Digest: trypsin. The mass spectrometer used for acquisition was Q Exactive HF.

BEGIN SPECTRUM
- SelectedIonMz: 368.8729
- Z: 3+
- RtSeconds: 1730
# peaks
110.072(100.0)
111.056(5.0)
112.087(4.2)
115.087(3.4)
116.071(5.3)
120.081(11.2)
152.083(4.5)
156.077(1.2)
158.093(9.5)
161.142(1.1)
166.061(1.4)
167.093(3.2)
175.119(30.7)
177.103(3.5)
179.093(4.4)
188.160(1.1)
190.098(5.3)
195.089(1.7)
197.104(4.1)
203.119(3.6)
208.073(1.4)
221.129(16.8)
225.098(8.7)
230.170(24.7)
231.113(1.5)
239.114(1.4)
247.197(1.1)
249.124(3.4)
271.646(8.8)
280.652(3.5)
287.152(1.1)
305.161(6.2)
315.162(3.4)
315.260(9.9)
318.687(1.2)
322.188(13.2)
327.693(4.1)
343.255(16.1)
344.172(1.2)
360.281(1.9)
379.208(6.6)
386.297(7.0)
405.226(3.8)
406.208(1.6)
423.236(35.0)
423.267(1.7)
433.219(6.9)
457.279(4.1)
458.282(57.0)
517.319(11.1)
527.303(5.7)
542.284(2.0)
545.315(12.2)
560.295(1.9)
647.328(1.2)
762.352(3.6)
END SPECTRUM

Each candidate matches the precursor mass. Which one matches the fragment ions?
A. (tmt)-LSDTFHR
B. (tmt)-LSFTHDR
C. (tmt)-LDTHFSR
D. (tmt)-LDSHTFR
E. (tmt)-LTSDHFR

Candidate D. The b and y ions that match come to 6 for A, 3 for B, 5 for C, 10 for D and 4 for E.

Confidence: 99%
Matched peaks:
- 110.072: imm H
- 112.087: imm R-NH3
- 120.081: imm F
- 158.093: y1-NH3
- 175.119: y1
- 197.104: internal SH-CO
- 203.119: y3-H2O²⁺
- 221.129: internal TF-CO
- 225.098: internal SH
- 230.170: tag ion
- 231.113: internal TF-H2O
- 239.114: internal HT
- 249.124: internal TF
- 271.646: y4-H2O²⁺
- 280.652: y4²⁺
- 305.161: y2-NH3
- 315.162: y5-H2O²⁺
- 315.260: a1
- 322.188: y2
- 343.255: b1
- 405.226: y3-H2O
- 406.208: y3-NH3
- 423.236: y3
- 458.282: b2
- 517.319: a3
- 527.303: b3-H2O
- 542.284: y4-H2O
- 545.315: b3
- 560.295: y4
- 647.328: y5
- 762.352: y6